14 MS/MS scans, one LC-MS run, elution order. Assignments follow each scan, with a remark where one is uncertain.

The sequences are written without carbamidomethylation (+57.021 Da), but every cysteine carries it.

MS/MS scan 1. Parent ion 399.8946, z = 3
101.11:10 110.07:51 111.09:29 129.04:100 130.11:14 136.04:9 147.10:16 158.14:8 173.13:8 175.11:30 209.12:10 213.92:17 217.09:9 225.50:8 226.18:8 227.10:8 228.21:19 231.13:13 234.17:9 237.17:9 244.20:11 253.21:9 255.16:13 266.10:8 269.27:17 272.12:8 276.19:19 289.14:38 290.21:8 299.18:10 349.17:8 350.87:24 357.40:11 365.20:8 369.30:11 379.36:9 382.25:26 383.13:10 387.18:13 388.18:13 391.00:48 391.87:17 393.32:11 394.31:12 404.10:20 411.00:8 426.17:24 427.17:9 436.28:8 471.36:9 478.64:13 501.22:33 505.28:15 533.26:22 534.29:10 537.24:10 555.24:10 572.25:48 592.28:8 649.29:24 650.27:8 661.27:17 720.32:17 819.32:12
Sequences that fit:
1. IKHVAGSTQTR, probability 99%
Molecular formula: C50H88N18O16
Mass error: -0.5 ppm
Share of listed intensity explained: 22%
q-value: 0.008
Source protein: Protein Aster-B (Gramd1b, Q80TI0)
Residues: 595-605
Residues the ladder does not order: I1-K2
Peaks accounted for: y1 at 175.11, y2 at 276.19, y3 at 404.10, y4 at 505.28, y5 at 592.28, y6 at 649.29, y7 at 720.32, y8 at 819.32, y9++ at 478.64, y1-NH3 at 158.14, y3-NH3 at 387.18, H immonium at 110.07, y6 isotope at 650.27

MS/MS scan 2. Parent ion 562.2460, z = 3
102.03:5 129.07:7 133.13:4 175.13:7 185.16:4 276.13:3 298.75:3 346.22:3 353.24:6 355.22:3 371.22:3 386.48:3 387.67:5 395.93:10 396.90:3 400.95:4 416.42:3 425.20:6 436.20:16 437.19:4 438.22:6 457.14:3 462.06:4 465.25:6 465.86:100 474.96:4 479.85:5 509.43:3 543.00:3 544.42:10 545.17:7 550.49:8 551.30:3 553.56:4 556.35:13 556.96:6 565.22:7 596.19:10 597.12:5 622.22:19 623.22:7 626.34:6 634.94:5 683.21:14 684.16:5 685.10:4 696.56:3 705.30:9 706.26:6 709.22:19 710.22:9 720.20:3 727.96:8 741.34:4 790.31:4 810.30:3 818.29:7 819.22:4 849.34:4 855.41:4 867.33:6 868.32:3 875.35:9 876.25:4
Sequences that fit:
1. ETSVKVDNESCCTR, probability 99%
Molecular formula: C64H109N21O28S2
Mass error: -1.8 ppm
Share of listed intensity explained: 22%
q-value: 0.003
Source protein: Lysine-specific demethylase 3A (Kdm3a, Q6PCM1)
Residues: 486-499
Residues the ladder does not order: E1-T2, S3-E9
Peaks accounted for: y1 at 175.13, y2 at 276.13, y3 at 436.20, y4 at 596.19, y5 at 683.21, y12++ at 727.96, b12++ at 705.30, b7-H2O at 741.34, b8-H2O at 855.41, a1 at 102.03, prec-H2O+++ at 556.35, y4 isotope at 597.12, y5 isotope at 684.16

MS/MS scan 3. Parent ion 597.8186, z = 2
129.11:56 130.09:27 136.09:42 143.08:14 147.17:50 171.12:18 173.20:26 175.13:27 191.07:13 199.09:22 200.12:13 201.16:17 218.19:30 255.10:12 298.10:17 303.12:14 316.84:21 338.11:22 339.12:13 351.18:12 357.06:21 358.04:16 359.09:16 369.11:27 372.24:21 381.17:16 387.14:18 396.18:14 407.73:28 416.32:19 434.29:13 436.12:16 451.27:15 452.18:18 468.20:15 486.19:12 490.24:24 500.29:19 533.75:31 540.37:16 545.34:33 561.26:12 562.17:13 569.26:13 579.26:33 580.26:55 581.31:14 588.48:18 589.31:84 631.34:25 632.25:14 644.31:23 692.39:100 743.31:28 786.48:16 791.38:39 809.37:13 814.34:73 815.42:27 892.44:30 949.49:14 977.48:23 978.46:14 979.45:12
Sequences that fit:
1. RMENLVAYAK, probability 80%
Peaks accounted for: y1 at 147.17, y2 at 218.19, y3 at 381.17, y4 at 452.18, b5 at 644.31, b6 at 743.31, b7 at 814.34, b8 at 977.48, y4-H2O at 434.29, a1 at 129.11, Y immonium at 136.09, b7 isotope at 815.42, b8 isotope at 978.46

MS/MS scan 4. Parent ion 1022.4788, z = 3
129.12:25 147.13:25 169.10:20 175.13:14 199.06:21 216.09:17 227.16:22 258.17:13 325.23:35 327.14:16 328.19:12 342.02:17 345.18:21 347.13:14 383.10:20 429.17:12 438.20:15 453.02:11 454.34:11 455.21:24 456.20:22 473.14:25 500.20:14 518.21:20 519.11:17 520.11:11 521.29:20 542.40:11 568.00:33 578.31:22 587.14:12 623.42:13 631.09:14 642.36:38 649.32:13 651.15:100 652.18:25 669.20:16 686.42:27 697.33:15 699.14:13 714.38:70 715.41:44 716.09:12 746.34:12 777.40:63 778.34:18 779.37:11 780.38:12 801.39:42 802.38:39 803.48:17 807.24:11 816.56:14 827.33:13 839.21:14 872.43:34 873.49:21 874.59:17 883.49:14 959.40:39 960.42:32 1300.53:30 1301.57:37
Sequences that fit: none found

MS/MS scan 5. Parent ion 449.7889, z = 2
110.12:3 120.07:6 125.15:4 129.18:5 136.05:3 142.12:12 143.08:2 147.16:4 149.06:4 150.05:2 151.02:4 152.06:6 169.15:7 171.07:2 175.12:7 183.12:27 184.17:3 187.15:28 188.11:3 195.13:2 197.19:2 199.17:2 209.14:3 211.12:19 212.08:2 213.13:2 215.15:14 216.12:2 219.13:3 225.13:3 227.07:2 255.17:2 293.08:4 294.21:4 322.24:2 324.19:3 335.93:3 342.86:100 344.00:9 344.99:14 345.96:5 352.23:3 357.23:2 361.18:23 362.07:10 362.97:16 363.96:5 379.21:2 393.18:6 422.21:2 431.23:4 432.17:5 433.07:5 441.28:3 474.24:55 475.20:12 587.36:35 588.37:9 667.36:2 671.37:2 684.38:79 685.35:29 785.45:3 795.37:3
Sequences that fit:
1. LTPLLSVR, probability 95%
Molecular formula: C41H75N11O11
Mass error: -1.7 ppm
Share of listed intensity explained: 61%
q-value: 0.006
Source protein: Serrate RNA effector molecule homolog (Srrt, Q99MR6)
Residues: 669-676
Residues the ladder does not order: S6-V7
Peaks accounted for: y1 at 175.12, y3 at 361.18, y4 at 474.24, y5 at 587.36, y6 at 684.38, y6++ at 342.86, y7 at 785.45, b2 at 215.15, y6-NH3 at 667.36, b2-H2O at 197.19, a2 at 187.15, y4 isotope at 475.20, y5 isotope at 588.37, y6 isotope at 685.35

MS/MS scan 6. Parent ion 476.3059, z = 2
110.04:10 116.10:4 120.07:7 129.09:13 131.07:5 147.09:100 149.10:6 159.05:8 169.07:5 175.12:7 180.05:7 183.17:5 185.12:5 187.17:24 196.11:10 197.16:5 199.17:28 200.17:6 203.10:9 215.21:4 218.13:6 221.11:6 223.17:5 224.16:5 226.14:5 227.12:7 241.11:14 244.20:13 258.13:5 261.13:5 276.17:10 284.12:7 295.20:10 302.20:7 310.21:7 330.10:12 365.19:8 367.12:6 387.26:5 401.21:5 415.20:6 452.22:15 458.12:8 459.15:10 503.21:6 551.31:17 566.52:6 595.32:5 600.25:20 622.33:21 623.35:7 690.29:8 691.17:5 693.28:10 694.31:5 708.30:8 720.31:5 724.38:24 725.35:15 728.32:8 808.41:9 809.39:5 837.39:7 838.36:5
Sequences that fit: no confident match

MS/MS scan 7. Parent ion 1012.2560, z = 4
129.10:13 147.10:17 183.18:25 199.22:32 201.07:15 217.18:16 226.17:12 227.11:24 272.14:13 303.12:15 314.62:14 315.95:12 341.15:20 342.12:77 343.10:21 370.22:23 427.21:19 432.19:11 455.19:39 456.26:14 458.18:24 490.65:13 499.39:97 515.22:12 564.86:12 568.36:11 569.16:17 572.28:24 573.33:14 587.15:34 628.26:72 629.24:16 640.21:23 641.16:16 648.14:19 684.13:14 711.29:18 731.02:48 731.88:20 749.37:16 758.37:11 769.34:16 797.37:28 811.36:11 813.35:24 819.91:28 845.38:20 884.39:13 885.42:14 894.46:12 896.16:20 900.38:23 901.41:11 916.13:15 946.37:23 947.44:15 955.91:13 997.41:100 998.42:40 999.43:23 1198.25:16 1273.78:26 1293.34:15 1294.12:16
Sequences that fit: no reliable match

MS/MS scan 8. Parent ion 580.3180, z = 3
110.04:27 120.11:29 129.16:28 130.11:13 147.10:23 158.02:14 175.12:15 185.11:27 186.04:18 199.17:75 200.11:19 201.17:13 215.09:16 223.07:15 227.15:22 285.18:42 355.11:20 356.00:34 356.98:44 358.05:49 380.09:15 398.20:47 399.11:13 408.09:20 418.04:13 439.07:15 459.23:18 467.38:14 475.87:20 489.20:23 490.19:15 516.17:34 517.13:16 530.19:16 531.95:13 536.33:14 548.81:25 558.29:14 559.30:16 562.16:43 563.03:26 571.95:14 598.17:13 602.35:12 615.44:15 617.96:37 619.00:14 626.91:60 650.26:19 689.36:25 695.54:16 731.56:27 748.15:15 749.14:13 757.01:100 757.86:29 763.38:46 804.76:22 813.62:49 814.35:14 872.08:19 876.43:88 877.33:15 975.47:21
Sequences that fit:
1. LLFLHPNNTSLWQR, probability 95%
Molecular formula: C81H123N23O20
Mass error: +0.4 ppm
Share of listed intensity explained: 30%
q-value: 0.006
Source protein: Nuclear exosome regulator NRDE2 (Nrde2, Q80XC6)
Residues: 416-429
Residues the ladder does not order: F3-L4, P6-T9, W12-Q13
Peaks accounted for: y1 at 175.12, y3 at 489.20, y4 at 602.35, y5 at 689.36, y9++ at 558.29, y10++ at 626.91, y12++ at 757.01, y13++ at 813.62, b2 at 227.15, y2-H2O at 285.18, a2 at 199.17, H immonium at 110.04, F immonium at 120.11

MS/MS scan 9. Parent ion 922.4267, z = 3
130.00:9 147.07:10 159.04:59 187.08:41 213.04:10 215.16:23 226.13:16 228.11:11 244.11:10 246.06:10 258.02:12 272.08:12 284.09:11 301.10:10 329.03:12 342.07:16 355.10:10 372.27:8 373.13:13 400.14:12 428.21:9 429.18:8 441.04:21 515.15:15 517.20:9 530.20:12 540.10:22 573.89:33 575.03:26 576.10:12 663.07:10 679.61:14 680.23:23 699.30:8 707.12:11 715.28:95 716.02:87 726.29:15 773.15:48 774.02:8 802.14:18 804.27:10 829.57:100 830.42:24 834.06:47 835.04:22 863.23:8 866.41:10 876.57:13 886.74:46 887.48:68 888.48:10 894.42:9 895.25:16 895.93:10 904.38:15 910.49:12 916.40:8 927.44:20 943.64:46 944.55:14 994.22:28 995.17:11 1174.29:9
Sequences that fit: unassigned

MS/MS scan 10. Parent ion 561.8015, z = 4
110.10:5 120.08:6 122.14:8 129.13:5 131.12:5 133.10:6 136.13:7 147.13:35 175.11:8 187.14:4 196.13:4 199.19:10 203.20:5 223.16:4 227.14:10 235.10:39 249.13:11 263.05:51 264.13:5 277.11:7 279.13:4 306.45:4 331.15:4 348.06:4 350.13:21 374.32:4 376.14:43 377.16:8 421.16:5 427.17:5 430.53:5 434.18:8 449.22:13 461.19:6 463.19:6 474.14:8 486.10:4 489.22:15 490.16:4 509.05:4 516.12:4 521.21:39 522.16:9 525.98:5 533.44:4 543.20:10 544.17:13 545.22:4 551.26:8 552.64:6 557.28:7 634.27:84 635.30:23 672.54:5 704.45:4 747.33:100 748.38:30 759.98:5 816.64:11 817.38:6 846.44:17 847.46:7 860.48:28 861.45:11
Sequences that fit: unknown

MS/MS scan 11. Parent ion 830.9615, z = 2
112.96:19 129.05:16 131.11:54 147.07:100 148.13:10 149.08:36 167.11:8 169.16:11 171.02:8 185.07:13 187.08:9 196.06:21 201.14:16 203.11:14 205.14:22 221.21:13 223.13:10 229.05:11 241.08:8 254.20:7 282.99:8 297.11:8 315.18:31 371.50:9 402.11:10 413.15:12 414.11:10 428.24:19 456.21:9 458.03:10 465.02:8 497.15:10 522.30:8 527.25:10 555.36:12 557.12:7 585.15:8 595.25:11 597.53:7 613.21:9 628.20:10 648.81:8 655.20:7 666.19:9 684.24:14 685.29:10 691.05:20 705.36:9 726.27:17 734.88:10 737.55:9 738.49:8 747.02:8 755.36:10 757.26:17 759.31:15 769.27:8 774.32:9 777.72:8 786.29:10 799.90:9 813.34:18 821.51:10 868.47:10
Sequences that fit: unknown

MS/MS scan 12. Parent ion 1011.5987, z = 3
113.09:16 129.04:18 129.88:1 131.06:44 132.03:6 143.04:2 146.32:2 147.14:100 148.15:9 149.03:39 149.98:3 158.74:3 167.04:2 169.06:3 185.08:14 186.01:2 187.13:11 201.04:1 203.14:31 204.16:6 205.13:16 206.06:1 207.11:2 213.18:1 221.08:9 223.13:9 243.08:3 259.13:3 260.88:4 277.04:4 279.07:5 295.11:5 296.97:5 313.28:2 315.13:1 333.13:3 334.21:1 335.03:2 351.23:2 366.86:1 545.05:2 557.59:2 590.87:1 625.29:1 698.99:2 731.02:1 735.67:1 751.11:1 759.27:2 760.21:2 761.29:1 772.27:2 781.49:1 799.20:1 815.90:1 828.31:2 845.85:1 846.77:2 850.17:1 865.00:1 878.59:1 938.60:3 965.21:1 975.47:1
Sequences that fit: unassigned

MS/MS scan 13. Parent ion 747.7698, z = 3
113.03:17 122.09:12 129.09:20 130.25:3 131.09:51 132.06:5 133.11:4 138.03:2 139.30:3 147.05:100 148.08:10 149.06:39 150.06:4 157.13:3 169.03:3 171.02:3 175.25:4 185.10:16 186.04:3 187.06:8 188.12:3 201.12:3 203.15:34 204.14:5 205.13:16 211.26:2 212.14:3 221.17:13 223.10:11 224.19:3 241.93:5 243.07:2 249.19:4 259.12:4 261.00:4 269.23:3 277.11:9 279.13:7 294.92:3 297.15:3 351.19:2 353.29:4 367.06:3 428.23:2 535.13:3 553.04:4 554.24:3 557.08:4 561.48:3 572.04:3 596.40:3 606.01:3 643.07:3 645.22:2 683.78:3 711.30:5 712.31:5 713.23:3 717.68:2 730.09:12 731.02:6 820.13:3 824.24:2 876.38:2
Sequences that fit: unidentified

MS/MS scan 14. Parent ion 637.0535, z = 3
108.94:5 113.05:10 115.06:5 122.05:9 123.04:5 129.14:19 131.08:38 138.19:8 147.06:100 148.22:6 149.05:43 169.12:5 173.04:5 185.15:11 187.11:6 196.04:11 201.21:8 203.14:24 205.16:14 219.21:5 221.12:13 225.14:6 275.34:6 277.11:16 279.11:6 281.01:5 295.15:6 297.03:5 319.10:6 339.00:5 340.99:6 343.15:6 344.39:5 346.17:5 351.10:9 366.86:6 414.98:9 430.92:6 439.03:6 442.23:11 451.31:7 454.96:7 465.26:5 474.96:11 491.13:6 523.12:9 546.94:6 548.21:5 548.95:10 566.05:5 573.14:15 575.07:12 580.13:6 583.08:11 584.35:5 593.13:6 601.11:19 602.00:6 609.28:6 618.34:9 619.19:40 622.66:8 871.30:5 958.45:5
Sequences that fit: no peptide assigned

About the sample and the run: This one is from Mus musculus. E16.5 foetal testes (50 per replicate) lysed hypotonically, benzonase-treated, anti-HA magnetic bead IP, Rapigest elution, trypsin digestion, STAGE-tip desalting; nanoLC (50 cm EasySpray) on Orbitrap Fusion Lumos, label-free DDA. Conditions of this sample: material: foetal testis; time: embryonic day 16.5; genotype: Spocd1 HA-tagged (Spocd1HA/+); treatment: benzonase; extract: anti-HA immunoprecipitation. The proteins had been digested by trypsin. Setup: Orbitrap Fusion Lumos, HCD. Expect fragment mass errors of up to 0.5 m/z.